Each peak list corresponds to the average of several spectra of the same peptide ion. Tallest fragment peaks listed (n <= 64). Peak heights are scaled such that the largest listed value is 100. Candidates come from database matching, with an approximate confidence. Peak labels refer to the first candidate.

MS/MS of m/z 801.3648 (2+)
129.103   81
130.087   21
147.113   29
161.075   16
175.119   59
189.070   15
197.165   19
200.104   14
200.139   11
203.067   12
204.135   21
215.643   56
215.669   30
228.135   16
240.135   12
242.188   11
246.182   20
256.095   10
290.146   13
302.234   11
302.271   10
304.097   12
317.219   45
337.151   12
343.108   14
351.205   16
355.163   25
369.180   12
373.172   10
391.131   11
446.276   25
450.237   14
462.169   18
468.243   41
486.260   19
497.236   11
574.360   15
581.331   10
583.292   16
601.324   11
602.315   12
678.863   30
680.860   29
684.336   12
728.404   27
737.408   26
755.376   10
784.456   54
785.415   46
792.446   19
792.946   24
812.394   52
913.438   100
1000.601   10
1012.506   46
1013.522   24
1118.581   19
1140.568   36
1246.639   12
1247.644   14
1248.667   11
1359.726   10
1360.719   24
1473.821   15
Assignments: {"175.119": "y1", "583.292": "y5", "684.336": "y6", "755.376": "y7", "812.394": "y8", "913.438": "y9", "1012.506": "y10", "1140.568": "y11", "189.070": "b2", "304.097": "b3", "391.131": "b4", "462.169": "b5", "161.075": "a2", "1013.522": "y10 M+1"}
Best candidate: GMDSAQVTGATSSYAR - very high, 99%
PTMs: none; Calculated mass: 1600.7151 Da; Matched intensity: 29%; Bond coverage: 11 of 15; Residues whose order the peaks leave open: G1-M2, S12-A15

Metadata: Origin (species): Escherichia coli. Fragmented using HCD.